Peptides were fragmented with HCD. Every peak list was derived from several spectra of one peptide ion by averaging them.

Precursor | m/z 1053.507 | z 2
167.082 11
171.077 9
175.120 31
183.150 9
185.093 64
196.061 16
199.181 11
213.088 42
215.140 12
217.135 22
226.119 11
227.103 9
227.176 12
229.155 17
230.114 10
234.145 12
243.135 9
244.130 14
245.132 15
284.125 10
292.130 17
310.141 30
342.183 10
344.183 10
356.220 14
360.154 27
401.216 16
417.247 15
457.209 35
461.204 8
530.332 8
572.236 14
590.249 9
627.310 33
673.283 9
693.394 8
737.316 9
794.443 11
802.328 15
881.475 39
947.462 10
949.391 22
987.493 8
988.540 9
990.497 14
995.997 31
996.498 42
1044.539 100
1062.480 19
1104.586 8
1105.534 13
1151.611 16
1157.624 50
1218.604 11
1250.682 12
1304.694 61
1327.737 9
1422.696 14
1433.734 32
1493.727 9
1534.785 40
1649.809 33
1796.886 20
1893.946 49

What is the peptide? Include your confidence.
DPPFDTEFIYSTYILER, probability 99%

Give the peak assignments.
1044.54	y8
185.09	a2
1304.69	y10
1157.62	y9
1893.95	y15
996.50	y16^2+i
213.09	b2
1534.79	y12
881.48	y7
457.21	b4
1649.81	y13
1433.73	y11
175.12	y1
996.00	y16^2
310.14	b3
360.15	int PFD
949.39	b8
217.14	int PF-CO
1796.89	y14
1062.48	b9
292.13	b3-H2O
417.25	y3
245.13	int PF
802.33	b7
572.24	b5
356.22	int ILE
227.18	int IL
215.14	int LE-CO
794.44	y6
199.18	int IL-CO
342.18	int PPF
947.46	y15^2
737.32	int PFDTEF
590.25	int PFDTE
673.28	b6
243.14	int LE
693.39	y5
461.20	int PFDT
530.33	y4

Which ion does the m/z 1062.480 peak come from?
The peak at m/z 1062.480 comes from b9, that is, the first 9 residues (DPPFDTEFI), charge 1+.

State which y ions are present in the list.
y1, y3, y4, y5, y6, y7, y8, y9, y10, y11, y12, y13, y14, y15 and y16.